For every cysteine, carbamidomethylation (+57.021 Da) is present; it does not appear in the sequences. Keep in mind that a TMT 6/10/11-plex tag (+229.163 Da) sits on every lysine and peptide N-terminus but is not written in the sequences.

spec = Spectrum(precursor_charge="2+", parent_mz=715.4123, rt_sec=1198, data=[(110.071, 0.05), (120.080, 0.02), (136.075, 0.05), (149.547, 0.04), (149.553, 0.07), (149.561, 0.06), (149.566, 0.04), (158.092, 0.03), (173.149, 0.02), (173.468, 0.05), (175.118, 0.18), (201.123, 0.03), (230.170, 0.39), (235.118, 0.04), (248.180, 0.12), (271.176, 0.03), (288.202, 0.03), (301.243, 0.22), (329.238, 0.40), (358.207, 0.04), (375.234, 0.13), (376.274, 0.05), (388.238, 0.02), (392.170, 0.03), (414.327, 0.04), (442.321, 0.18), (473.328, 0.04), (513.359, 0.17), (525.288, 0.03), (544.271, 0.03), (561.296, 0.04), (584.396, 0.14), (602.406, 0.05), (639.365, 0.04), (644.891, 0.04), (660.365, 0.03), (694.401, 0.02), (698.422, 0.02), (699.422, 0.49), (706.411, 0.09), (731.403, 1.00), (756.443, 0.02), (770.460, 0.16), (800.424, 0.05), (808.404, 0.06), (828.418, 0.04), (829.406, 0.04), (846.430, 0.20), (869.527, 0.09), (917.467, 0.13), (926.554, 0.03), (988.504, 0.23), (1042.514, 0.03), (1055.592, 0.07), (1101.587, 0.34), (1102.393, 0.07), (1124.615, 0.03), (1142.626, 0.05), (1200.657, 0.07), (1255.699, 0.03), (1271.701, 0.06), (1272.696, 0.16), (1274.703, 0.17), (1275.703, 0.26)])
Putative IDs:
- VIAAN(+0.98)AVGESLR (prob. 99%)
PTMs: deamidation on N5
Monoisotopic mass: 1428.8139 Da
Precursor mass error: -2.7 ppm
Share of listed intensity explained: 73%
Backbone bonds with an ion: 11 of 11
Interpreted peaks:
y1 175.12
y2 288.20
y3 375.23
y5 561.30
y6 660.37
y7 731.40
y8 846.43
y9 917.47
y10 988.50
y11 1101.59
b1 329.24
b2 442.32
b3 513.36
b4 584.40
b5 699.42
b6 770.46
b7 869.53
b8 926.55
b9 1055.59
b10 1142.63
b11 1255.70
y1-NH3 158.09
y2-NH3 271.18
y3-NH3 358.21
y5-NH3 544.27
y8-H2O 828.42
y8-NH3 829.41
b10-H2O 1124.62
a1 301.24
a2 414.33
p-H2O(2+) 706.41
internal-SL 201.12
tag ion 230.17

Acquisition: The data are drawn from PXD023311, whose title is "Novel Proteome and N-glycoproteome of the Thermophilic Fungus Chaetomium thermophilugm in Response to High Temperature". The specimen is from Thermochaetoides thermophila. Sample conditions: strain: CGMCC 3.17990; material: mycelium; medium: CCM medium; time: 3 days growth; temperature: 30, 50 and 55 °C mixed in one TMT set; fraction: 14. The proteins were cleaved with trypsin. Spectra were recorded on Q Exactive Plus using HCD fragmentation.